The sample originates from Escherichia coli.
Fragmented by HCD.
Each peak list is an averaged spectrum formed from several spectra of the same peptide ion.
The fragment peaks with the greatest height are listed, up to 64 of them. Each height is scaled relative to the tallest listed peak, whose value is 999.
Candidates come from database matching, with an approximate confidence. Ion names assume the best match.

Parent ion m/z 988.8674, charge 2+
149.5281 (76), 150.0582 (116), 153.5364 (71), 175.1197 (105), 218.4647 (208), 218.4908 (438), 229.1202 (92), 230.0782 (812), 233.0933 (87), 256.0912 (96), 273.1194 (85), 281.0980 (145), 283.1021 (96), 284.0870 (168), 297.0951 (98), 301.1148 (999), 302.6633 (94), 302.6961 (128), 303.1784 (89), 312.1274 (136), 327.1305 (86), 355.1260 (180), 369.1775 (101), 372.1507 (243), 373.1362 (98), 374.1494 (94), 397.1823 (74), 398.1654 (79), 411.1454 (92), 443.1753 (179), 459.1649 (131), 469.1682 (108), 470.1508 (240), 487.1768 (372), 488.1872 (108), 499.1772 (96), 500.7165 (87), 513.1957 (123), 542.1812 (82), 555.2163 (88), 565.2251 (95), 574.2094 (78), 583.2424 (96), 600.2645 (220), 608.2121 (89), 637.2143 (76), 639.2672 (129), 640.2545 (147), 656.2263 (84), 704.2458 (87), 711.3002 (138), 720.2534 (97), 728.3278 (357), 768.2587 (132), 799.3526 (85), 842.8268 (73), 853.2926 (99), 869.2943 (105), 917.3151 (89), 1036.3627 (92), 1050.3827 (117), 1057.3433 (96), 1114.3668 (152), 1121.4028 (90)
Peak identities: 150.0582 = y1, 229.1202 = internal DL, 230.0782 = b2, 233.0933 = y2-CH4SO, 273.1194 = a3, 283.1021 = b3-H2O, 284.0870 = b3-NH3, 297.0951 = y2, 301.1148 = b3, 355.1260 = b4-NH3, 372.1507 = b4, 373.1362 = internal DAAD, 411.1454 = y4, 469.1682 = b5-H2O, 470.1508 = b5-NH3, 487.1768 = b5, 488.1872 = b5 13C, 542.1812 = y5, 583.2424 = b6-NH3, 600.2645 = b6, 639.2672 = b7-H2O, 640.2545 = b7-NH3, 656.2263 = y7, 711.3002 = b8-NH3, 728.3278 = b8, 799.3526 = b9, 853.2926 = y10-CH4SO, 917.3151 = y10
Peptide candidates:
  NDAADLGAAGGM[Oxidation]GGM[Oxidation]GGMGGM[Oxidation]M (55%)
  NDAADLGAAGGM[Oxidation]GGM[Oxidation]GGM[Oxidation]GGMM (30%)
  NDAADLGAAGGM[Oxidation]GGM[Oxidation]GGMGGMM[Oxidation] (10%)
Protein match: Chaperonin GroEL (groEL, P0A6F5)
Taxon: Escherichia coli